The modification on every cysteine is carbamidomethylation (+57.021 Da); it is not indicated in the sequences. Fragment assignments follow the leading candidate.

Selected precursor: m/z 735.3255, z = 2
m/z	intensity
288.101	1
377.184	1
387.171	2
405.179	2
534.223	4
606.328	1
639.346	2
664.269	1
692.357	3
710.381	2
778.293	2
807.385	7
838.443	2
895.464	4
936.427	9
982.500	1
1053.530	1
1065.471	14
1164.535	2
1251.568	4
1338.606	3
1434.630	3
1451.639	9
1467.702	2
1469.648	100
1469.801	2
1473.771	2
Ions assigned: 692.357 = y5 | 807.385 = y6 | 936.427 = y7 | 1065.471 = y8 | 1164.535 = y9 | 1251.568 = y10 | 1338.606 = y11 | 405.179 = b4 | 534.223 = b5 | 778.293 = b7 | 288.101 = b3-H2O | 387.171 = b4-H2O | 377.184 = a4 | 1469.648 = precursor
Potential peptides: {"MSSVEEDSDTK[+86.0368]R": "90%"}
Modifications: hydroxyisobutyrylation on K11
Molecular formula: C57H96N16O27S
Calculated mass: 1468.6352 Da
Mass error: +0.9 ppm
Backbone bonds with an ion: 7 of 11
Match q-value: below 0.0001
Protein match: Scaffold attachment factor B1 (Safb, D3YXK2)
Protein positions: 404-415
Neutral mass: 1468.636 Da
Order taken from the database: S8-R12

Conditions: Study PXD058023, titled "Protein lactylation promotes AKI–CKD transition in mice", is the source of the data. The biological source of the sample is Mus musculus. Digest: trypsin. These spectra were measured on timsTOF Pro. Fragments with a clear isotope pattern were recalculated as singly charged ions.